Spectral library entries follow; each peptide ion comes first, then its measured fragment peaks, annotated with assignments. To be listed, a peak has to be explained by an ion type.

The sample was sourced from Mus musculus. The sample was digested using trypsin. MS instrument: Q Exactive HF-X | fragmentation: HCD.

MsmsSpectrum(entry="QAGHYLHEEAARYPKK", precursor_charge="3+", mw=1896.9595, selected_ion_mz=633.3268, msms=[(147.112,19,"y1"),(172.108,8,"a2"),(226.154,9,"internal-PK"),(251.150,8,"internal-LH"),(377.156,12,"b4-NH3"),(395.685,6,"b7-NH3++"),(459.710,6,"b8-H2O++"),(460.208,6,"b8-NH3++"),(481.773,6,"y8++"),(524.730,8,"b9-NH3++"),(539.235,7,"b5-H2O"),(540.220,10,"b5-NH3"),(546.294,7,"y9++"),(606.321,7,"y10-NH3++"),(614.827,17,"y10++"),(627.323,61,"prec-H2O+++"),(627.653,100,"prec-NH3+++"),(653.302,13,"b6-NH3"),(671.365,9,"y11++"),(752.901,6,"y12++"),(812.383,15,"b14++"),(833.492,7,"y7"),(849.942,17,"y14++"),(867.420,12,"b15-H2O++"),(867.922,23,"b15-NH3++"),(876.429,9,"b15++"),(876.922,14,"b15++ M+1"),(885.443,6,"y15++"),(962.536,13,"y8"),(1091.570,13,"y9")])
ID confidence: very high, 99%

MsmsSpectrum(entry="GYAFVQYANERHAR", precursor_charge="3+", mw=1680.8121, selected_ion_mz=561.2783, msms=[(120.081,27,"immonium F"),(136.076,85,"immonium Y"),(175.119,33,"y1"),(191.118,11,"internal-AF-CO"),(193.097,100,"a2"),(200.139,7,"internal-VQ-CO"),(219.112,10,"internal-AF"),(221.092,55,"b2"),(228.134,35,"internal-VQ"),(292.129,32,"b3"),(427.220,8,"y7++"),(508.753,20,"y8++"),(555.269,9,"prec-H2O+++"),(564.272,12,"y9-NH3++"),(572.784,47,"y9++"),(622.318,79,"y10++"),(687.338,7,"y11-NH3++"),(695.851,67,"y11++"),(722.854,8,"y12-NH3++"),(731.370,96,"y12++")])
ID confidence: very high, 99%

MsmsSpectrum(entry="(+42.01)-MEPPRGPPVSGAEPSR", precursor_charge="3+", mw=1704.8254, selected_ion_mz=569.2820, msms=[(146.063,21,"a1"),(174.058,22,"b1"),(175.119,25,"y1"),(359.203,36,"y3"),(488.247,9,"y4"),(559.287,12,"y5"),(616.304,20,"y6"),(653.845,18,"y13++"),(693.865,12,"y14-NH3++"),(702.373,100,"y14++"),(703.339,67,"y7"),(710.329,18,"b6"),(766.896,13,"y15++")])
ID confidence: very high, 99%